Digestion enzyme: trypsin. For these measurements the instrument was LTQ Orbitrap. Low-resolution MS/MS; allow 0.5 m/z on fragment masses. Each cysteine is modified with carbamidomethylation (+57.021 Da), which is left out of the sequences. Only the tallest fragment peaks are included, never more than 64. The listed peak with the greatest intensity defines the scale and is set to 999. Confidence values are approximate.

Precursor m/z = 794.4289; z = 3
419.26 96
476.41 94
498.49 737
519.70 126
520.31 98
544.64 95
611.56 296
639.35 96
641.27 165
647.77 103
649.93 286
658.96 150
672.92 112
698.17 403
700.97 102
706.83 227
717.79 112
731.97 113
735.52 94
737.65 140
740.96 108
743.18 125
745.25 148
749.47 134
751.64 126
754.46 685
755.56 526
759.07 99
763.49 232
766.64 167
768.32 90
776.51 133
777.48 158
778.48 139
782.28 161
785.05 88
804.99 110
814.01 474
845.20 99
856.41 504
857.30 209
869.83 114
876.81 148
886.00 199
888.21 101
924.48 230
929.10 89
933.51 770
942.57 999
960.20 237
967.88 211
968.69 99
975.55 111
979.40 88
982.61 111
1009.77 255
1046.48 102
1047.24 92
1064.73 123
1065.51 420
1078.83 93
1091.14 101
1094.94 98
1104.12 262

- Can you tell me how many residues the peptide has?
  A total of 22 residues.

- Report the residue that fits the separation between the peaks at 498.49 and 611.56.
  Gap of 113.07 observed, consistent with residue mass 113.08 for leucine or isoleucine (L/I).

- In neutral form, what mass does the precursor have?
  2380.265 Da, obtained as 3 × (m/z − 1.00728).

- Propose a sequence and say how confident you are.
  ATEEIVGHVEPYSITGSLPLIR 99%

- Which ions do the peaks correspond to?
  942.57: b18(2+); 933.51: b18-18(2+); 498.49: y4; 754.46: b14-18(2+); 856.41: y8; 814.01: b15(2+); 1065.51: b10; 698.17: b13-18(2+) or y6; 611.56: y5; 1104.12: b21(2+); 763.49: b14(2+); 706.83: b13(2+); 857.30: y8+i; 886.00: b17(2+); 658.96: y12(2+); 419.26: b8(2+)

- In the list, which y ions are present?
  y4, y5, y8 and y12.

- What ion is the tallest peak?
  The peak at m/z 942.57 is b18(2+): the first 18 residues (ATEEIVGHVEPYSITGSL), charge 2+.

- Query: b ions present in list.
  b8, b10, b13, b14, b15, b17, b18 and b21.